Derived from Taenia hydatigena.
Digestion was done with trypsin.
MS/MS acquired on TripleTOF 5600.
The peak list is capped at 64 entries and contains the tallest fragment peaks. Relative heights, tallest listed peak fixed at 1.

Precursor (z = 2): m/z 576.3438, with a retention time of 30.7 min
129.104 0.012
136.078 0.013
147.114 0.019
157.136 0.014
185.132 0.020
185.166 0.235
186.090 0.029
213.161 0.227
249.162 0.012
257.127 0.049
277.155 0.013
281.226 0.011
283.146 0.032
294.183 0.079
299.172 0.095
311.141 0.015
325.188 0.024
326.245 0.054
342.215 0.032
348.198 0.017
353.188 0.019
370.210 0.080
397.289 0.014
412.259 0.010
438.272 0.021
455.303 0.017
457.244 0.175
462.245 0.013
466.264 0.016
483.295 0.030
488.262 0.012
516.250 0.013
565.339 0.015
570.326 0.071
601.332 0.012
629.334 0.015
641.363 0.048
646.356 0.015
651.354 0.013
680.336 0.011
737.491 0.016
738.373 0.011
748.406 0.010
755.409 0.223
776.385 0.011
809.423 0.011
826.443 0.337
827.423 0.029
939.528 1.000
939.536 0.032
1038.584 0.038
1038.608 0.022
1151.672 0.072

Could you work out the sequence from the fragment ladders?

The 2+ precursor at m/z 576.3438 corresponds to a neutral mass of 1150.673 Da.

y series (read from the C-terminus; start 19.018, water plus a proton):
y1 147.114: +128.096 = K
y2 294.183: +147.069 = F
y3 457.244: +163.061 = Y
y4 570.326: +113.082 = L/I
y5 641.363: +71.037 = A
y6 755.409: +114.046 = N
y7 826.443: +71.034 = A
y8 939.528: +113.085 = L/I
y9 1038.608: +99.080 = V
The gap from the last y ion to the whole peptide (MH+) is 113.07, which corresponds to L/I

b-ion ladder, read starting at the N-terminus, from a single proton (1.007):
b2 213.161: +212.154 = possibly L/I + V (order not shown)
b3 326.245: +113.084 = L/I

The peptide assignment is LVLANAIYFK, for which the calculated mass is 1150.675 Da. The mass differences alone cannot distinguish L from I.

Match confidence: 99%
Marked peaks:
* 939.528 = y8
* 826.443 = y7
* 185.166 = a2
* 213.161 = b2
* 755.409 = y6
* 457.244 = y3
* 299.172 = internal LAN
* 370.210 = internal LANA
* 294.183 = y2
* 570.326 = y4
* 326.245 = b3
* 641.363 = y5
* 283.146 = internal YF-CO
* 1038.608 = y9
* 147.114 = y1
* 311.141 = internal YF
* 565.339 = b6-NH3
* 136.078 = imm(Y)
* 277.155 = y2-NH3
* 129.104 = y1-H2O
* 809.423 = y7-NH3
* 738.373 = y6-NH3